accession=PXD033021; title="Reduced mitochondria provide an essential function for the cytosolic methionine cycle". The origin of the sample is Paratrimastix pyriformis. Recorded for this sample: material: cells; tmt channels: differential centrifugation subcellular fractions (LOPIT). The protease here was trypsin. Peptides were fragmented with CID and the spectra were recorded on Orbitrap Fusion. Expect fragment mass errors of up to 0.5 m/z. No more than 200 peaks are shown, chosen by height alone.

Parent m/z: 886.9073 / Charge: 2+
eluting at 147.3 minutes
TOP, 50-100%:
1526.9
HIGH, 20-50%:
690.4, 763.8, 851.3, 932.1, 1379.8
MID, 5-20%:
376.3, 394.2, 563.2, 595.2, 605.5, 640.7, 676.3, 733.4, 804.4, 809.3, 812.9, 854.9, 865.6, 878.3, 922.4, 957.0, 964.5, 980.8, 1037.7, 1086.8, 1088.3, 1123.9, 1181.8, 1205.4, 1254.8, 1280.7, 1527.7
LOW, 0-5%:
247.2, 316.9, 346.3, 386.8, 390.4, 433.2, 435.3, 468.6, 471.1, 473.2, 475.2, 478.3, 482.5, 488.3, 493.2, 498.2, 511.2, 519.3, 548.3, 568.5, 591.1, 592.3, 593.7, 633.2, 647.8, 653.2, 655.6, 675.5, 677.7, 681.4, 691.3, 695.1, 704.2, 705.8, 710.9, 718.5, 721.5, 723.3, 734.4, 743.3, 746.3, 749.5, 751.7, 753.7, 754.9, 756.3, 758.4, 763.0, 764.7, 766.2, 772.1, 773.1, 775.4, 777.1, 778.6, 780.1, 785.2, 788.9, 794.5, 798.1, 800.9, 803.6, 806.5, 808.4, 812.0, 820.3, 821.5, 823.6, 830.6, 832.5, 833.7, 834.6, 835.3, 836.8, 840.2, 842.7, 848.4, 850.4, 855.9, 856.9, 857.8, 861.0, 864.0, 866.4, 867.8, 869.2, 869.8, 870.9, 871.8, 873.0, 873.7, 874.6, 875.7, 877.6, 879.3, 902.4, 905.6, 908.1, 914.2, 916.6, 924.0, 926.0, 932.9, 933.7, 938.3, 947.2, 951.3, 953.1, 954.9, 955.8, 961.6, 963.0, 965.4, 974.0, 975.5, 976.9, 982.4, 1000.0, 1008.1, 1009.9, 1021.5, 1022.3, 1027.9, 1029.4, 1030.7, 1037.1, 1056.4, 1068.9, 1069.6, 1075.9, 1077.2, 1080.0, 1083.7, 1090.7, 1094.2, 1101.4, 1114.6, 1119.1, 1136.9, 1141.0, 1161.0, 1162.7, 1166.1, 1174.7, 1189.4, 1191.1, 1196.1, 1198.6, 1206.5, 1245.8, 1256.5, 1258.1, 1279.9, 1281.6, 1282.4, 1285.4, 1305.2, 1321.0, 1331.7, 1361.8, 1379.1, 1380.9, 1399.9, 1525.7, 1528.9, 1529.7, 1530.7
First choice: [+229.1629]-C[+57.0215]GADAFLGC[+57.0215]VVM[+15.9949]PM
Confidence: 99%
Modifications: a TMT 6/10/11-plex tag on the N-terminus, carbamidomethylation on C1, carbamidomethylation on C9 and oxidation on M12 | Elemental formula: C72[13C]4H122N17[15N]O22S4 | Mass error: +1.8 ppm | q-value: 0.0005 | Protein: Acetyl-CoA synthetase (PAPYR_1269, A0ABQ8UX06) | Location: 708-721 | Observed mass: 1771.800 Da | Termini: one end was not made by the enzyme | Residues whose order the peaks leave open: G2-D4, P13-M14
Assigned peaks: y2 = 247.2; y3-H2O = 376.3; b1 = 390.4; y3 = 394.2; y5 = 592.3; a4 = 605.5; b4 = 633.2; a5 = 676.3; y7 = 809.3; a6 = 823.6; b6 = 851.3; y8 = 922.4; b7 = 964.5; b7 13C = 965.4; b8 = 1021.5; b8 13C = 1022.3; y9 = 1069.6; b9 = 1181.8; b10 = 1280.7; b10 13C = 1281.6; b11 = 1379.8; b11 13C = 1380.9; b12 = 1526.9; b12 13C = 1527.7